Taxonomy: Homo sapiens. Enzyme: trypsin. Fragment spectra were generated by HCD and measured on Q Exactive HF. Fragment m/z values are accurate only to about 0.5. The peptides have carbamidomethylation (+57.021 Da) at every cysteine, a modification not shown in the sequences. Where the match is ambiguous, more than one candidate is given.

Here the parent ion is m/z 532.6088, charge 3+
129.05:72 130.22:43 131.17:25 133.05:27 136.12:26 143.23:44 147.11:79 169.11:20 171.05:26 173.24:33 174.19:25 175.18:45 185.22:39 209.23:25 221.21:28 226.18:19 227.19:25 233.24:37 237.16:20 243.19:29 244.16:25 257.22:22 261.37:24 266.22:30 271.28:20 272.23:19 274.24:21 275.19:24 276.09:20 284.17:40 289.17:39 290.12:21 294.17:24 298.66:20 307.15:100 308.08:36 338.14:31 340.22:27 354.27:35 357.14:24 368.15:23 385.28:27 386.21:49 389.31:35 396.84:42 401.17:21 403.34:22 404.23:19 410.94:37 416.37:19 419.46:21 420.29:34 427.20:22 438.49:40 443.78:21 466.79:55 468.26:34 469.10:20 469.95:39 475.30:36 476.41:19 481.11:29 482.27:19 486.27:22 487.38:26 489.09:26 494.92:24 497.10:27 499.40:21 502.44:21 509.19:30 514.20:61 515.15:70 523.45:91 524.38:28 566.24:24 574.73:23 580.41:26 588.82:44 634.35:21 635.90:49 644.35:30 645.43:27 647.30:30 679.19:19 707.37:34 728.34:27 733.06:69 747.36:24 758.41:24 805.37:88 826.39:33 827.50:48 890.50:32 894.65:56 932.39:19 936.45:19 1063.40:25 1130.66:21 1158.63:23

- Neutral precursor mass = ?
  1594.805 Da, i.e. (m/z − 1.00728) × 3.

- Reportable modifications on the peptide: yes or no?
  Modifications to report: none.

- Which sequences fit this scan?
  MGHRPQLENLLCK
Probability: 99%

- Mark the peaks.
  m/z 129.05: y1-H2O
m/z 147.11: y1
m/z 171.05: b2-H2O
m/z 289.17: y2-H2O
m/z 307.15: y2
m/z 354.27: b6++
m/z 410.94: b7++
m/z 420.29: y3
m/z 475.30: b8++
m/z 509.19: y8++
m/z 588.82: b10++
m/z 635.90: y10++
m/z 647.30: y5
m/z 707.37: b6
m/z 733.06: y12++
m/z 1063.40: b9

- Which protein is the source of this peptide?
  E3 ubiquitin-protein ligase UBR4 (UBR4, Q5T4S7), residues 3754 to 3766.